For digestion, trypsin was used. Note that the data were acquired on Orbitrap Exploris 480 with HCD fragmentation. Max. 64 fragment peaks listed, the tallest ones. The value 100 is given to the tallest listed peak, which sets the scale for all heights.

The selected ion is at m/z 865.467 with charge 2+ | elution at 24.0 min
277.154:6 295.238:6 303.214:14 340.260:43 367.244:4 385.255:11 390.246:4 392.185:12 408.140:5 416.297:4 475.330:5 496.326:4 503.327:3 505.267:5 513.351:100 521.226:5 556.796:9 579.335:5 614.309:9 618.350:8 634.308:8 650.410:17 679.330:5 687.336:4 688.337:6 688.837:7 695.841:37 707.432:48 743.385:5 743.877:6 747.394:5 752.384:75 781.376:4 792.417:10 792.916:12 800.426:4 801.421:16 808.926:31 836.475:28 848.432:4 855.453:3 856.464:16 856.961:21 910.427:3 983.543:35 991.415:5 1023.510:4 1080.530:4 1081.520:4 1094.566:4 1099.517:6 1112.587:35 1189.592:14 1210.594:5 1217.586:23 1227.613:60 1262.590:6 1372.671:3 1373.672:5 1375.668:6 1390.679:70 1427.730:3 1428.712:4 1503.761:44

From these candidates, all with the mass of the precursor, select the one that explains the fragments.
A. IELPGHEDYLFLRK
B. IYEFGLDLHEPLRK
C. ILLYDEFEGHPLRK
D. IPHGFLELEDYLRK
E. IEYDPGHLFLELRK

C.

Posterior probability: 99%
Assigned peaks: 277.154 internal LY, 303.214 y2+, 340.260 b3+, 367.244 internal PLR, 392.185 internal LYD, 408.140 internal YDE, 416.297 y3+, 475.330 a4+, 496.326 y4-NH3+, 503.327 b4+, 505.267 internal LLYD, 513.351 y4+, 521.226 internal LYDE, 556.796 y9++, 614.309 y10++, 618.350 b5+, 650.410 y5+, 695.841 y11++, 707.432 y6+, 743.385 y12-H2O++, 743.877 y12-NH3++, 747.394 b6+, 752.384 y12++, 792.417 b13++, 792.916 b13++ iso1, 808.926 y13++, 836.475 y7+, 856.464 parent-H2O++, 856.961 parent-NH3++, 983.543 y8+, 1023.510 b8+, 1080.530 b9+, 1094.566 y9-H2O+, 1112.587 y9+, 1189.592 a10+, 1210.594 y10-NH3+, 1217.586 b10+, 1227.613 y10+, 1372.671 y11-H2O+, 1373.672 y11-H2O+ iso1, 1390.679 y11+, 1427.730 b12+, 1503.761 y12+